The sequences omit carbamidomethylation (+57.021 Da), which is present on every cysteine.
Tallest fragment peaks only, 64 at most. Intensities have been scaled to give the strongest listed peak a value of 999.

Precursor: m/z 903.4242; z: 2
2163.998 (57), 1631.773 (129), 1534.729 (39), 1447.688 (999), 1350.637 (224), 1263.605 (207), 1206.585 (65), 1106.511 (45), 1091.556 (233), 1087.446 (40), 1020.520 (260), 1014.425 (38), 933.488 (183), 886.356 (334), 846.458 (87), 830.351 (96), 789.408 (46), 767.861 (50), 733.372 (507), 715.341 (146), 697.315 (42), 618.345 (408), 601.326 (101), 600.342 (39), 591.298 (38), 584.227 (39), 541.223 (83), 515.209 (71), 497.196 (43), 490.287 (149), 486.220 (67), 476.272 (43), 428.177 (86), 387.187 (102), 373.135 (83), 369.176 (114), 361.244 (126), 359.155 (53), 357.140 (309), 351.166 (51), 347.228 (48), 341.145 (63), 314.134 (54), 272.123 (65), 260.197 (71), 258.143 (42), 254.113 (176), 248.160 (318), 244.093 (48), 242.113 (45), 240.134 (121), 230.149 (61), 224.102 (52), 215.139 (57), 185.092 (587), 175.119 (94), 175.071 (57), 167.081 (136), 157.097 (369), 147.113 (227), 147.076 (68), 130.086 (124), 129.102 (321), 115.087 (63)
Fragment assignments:
* 147.113 = y1
* 248.160 = y2
* 361.244 = y3
* 490.287 = y4
* 618.345 = y5
* 733.372 = y6
* 846.458 = y7
* 933.488 = y8
* 1020.520 = y9
* 1091.556 = y10
* 1206.585 = y11
* 1263.605 = y12
* 1350.637 = y13
* 1447.688 = y14
* 1534.729 = y15
* 767.861 = y15²⁺
* 1631.773 = y16
* 175.071 = b2
* 272.123 = b3
* 359.155 = b4
* 129.102 = y1-H2O
* 130.086 = y1-NH3
* 230.149 = y2-H2O
* 715.341 = y14-H2O²⁺
* 254.113 = b3-H2O
* 341.145 = b4-H2O
* 147.076 = a2
* 157.097 = int(SP-CO)
* 167.081 = int(SP-H2O)
* 185.092 = int(SP)
* 215.139 = int(IT)
* 224.102 = int(PSG-H2O)
* 242.113 = int(PSG)
* 244.093 = int(N(+0.98)Q)
* 357.140 = int(PSGD)
* 369.176 = int(SPSP)
* 373.135 = int(N(+0.98)QE)
* 428.177 = int(PSGDA)
* 486.220 = int(LN(+0.98)QE)
* 515.209 = int(PSGDAS)
* 541.223 = int(PSPSGD)
Peptide call: SSPSPSGDASSLN(+0.98)QEITK, 99%
Calculated monoisotopic mass: 1804.8327 Da | Error: +0.7 ppm | Share of listed intensity explained: 82% | Bond coverage: 16 of 17 | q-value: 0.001 | Residues the ladder does not order: none

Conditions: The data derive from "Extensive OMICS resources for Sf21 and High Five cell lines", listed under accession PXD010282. The study covers Spodoptera frugiperda and Trichoplusia ni. Sample conditions: strain: Sf21; material: cells; extract: tryptic peptides, high pH reversed-phase prefractionated; method: MaxQuant Andromeda peak list, HCD FTMS. enzyme=trypsin. Fragment m/z values are singly charged equivalents where a charge could be assigned, and as recorded otherwise.